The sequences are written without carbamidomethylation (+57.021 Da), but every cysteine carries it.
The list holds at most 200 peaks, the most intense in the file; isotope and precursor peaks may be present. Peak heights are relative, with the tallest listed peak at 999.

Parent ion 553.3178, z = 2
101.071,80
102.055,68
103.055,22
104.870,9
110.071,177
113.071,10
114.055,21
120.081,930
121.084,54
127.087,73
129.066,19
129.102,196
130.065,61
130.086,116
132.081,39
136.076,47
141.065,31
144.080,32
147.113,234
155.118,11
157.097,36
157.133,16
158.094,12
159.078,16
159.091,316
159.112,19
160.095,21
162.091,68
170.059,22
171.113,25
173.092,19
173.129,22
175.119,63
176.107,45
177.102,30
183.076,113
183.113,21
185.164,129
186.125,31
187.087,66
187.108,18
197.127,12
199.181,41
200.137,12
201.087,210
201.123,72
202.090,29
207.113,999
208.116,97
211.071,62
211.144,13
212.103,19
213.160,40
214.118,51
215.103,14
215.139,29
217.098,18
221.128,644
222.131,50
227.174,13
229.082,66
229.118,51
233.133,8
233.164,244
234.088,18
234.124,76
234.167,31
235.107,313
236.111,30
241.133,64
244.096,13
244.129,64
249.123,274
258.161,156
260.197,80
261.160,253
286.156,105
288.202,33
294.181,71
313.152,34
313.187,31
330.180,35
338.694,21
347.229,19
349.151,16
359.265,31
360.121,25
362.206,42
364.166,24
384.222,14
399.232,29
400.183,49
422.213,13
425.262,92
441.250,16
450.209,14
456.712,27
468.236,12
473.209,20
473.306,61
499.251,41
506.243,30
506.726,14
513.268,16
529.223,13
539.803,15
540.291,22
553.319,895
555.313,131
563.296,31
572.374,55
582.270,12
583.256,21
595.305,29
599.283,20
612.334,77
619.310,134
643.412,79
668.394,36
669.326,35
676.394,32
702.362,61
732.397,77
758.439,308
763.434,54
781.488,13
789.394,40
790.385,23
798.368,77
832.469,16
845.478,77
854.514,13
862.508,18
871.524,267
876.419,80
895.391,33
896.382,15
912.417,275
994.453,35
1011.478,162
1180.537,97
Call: SFLDAVNVIK (confidence 99%)
Formula: C51H84N12O15
Calculated mass: 1104.6179 Da
Precursor error: +2.8 ppm
Matched intensity: 41%
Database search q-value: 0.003
From protein: NAD-dependent malic enzyme, mitochondrial isoform X1 (me2, A0AC58JIG3)
Protein positions: 375-384
Organism: Danio rerio
Order taken from the database: S1-F2
What each peak is: Imm-F 120.081, Imm-F+i 121.084, y1-H2O 129.102, y1-NH3 130.086, y1 147.113, a2 207.113, a2+i 208.116, b2-H2O 217.098, b2 235.107, b2+i 236.111, y2 260.197, internal VNV 313.187, b3-H2O 330.180, y3 359.265, internal AVNV 384.222, internal DAVN 400.183, y4 473.306, precursor²⁺ 553.319, y5 572.374, y6 643.412, y7 758.439, y8 871.524

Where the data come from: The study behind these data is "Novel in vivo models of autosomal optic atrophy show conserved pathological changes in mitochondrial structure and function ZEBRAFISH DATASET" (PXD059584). Species sampled: Danio rerio. Experimental condition: material: larval heads. Digestion enzyme: trypsin. The instrument used was Q Exactive. Fragments with a clear isotope pattern were recalculated as singly charged ions.